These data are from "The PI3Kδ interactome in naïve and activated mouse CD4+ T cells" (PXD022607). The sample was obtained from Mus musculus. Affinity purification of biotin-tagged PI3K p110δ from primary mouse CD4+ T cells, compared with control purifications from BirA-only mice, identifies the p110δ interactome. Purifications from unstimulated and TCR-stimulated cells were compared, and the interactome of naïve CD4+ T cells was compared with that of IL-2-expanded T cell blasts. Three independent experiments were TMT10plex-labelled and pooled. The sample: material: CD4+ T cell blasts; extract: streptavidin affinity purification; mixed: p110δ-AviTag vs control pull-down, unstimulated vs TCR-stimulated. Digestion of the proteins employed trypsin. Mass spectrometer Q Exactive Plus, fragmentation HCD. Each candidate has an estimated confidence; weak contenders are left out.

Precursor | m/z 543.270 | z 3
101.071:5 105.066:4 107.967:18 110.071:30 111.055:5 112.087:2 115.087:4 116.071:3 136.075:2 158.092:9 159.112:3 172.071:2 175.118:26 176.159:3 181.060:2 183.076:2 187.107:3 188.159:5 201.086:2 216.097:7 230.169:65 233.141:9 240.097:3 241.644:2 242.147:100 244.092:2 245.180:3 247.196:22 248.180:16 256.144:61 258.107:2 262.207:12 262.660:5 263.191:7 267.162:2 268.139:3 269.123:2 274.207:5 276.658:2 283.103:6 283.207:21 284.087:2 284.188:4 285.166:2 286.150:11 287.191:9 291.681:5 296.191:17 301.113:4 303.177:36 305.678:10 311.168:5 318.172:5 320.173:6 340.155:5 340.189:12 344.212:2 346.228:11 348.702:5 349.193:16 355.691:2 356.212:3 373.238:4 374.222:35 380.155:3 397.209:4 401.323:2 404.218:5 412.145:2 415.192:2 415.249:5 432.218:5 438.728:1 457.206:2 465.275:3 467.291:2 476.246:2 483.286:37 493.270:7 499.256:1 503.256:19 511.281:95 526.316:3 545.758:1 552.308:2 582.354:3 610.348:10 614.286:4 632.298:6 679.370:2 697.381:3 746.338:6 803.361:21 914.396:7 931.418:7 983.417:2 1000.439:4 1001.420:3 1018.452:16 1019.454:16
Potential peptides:
  (tmt)-GSHVSQGNEAEQR 99%
Modifications: a TMT 6/10/11-plex tag on the N-terminus | Molecular formula: C62[13C]4H107N22[15N]O25 | Neutral mass: 1626.788 Da
Marked peaks:
ion	m/z
Imm-Q	101.071
Imm-H	110.071
Imm-R-NH3	112.087
y1-NH3	158.092
internal-VS-CO	159.112
internal-GN	172.071
y1	175.118
internal-EA-H2O	183.076
internal-VS	187.107
internal-EA	201.086
internal-SQ	216.097
tag ion	230.169
internal-EQ-H2O	240.097
internal-NE	244.092
b3^2	256.144
internal-EQ	258.107
internal-GNE-H2O	283.103
y2-H2O	285.166
y2-NH3	286.150
b1	287.191
internal-GNE	301.113
y2	303.177
b4^2	305.678
b5-H2O^2	340.189
a2	346.228
b5^2	349.193
b2-H2O	356.212
b2	374.222
b6-H2O^2	404.218
y3-NH3	415.192
y3	432.218
y8-H2O^2	457.206
a3	483.286
b3-H2O	493.270
y4	503.256
b3	511.281
a4	582.354
b4	610.348
y5-H2O	614.286
y5	632.298
b5-H2O	679.370
b5	697.381
y6	746.338
y7	803.361
y8-NH3	914.396
y8	931.418
y9-H2O	1000.439
y9-NH3	1001.420
y9	1018.452
y9+i	1019.454